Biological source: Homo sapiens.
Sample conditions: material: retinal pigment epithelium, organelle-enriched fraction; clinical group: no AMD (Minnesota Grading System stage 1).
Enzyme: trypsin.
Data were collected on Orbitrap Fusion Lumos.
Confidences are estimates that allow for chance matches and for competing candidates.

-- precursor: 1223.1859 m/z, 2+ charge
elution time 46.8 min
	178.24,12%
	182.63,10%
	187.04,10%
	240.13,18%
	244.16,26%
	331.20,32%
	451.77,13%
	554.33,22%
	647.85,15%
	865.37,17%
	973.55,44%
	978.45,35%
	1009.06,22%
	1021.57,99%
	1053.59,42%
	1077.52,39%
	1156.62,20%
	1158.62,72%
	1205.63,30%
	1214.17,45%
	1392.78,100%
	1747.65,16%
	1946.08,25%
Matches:
#1 ELEKPIQSKPQSPVIQAAAVSPK, 0.60
#2 something else, 0.40
Measured neutral mass: 2444.357 Da
Assigned peaks: y2 at 244.16, y3 at 331.20, y6-18 at 554.33, y19^2 at 973.55, b9 at 1053.59, y14 at 1392.78